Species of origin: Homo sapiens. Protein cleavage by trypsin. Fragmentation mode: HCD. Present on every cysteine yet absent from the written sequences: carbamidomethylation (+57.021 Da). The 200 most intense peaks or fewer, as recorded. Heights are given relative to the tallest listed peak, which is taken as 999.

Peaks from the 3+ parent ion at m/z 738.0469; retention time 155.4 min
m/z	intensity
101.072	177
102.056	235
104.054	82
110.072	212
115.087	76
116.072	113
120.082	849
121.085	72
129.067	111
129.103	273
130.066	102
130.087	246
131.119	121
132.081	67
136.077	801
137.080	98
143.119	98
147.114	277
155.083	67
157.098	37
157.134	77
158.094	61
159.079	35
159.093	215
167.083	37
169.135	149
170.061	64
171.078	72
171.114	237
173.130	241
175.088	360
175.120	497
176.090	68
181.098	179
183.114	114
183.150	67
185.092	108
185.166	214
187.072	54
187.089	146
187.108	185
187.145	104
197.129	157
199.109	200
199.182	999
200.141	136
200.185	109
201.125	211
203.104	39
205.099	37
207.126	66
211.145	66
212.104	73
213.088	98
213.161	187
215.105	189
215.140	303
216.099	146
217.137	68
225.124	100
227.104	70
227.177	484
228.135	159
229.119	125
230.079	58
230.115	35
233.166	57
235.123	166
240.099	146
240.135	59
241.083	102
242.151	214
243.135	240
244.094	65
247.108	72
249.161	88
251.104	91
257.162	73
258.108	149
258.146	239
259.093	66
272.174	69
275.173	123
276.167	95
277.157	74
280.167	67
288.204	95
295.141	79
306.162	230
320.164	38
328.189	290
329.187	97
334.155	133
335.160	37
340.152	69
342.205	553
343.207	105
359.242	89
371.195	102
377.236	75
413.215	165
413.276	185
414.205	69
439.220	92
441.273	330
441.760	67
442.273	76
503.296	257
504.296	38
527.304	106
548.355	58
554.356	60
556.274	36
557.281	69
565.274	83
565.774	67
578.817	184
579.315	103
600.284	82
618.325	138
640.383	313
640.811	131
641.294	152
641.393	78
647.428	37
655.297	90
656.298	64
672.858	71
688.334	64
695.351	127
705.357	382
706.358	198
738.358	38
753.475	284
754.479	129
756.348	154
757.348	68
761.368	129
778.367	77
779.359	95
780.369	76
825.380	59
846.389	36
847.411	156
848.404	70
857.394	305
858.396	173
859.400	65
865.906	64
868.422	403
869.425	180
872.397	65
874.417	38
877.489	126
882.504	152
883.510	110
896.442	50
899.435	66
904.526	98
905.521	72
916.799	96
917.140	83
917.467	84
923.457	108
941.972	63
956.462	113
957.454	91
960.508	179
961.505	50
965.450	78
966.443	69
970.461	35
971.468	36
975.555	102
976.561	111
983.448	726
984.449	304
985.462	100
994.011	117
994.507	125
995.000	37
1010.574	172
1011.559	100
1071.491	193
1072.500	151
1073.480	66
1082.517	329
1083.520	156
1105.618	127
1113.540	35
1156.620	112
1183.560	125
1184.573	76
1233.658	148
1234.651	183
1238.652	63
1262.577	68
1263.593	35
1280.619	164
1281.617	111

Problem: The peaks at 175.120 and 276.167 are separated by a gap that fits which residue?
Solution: It works out to 101.047, which fits threonine (T) (residue mass 101.048).

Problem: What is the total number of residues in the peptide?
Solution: The peptide is 19 residues long.

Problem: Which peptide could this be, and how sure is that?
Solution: IIDVIYTNPTVDYSDNLTR
Confidence: firm
Other possibilities: none close

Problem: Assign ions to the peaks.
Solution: a2 199.182, imm(Y) 136.077, y8 983.448, b3 342.205, y1 175.120, b2 227.177, y7 868.422, y6 705.357, b4 441.273, y9 1082.517, y8 M+1 984.449, int. IDV 328.189, y4 503.296, y6 M+1 706.358, a4 413.276, y7 M+1 869.425, y11 1280.619, y9 M+1 1083.520, y5 618.325, y11 2+ 640.811, y10 1183.560, y11 M+1 1281.617, a2 M+1 200.185, b3 M+1 343.207, b9-H2O 1011.559, imm(Y) M+1 137.080, y2 276.167, y10 M+1 1184.573, b4 M+1 442.273, y6-NH3 688.334, y1-NH3 158.094, b5 554.356, y4 M+1 504.296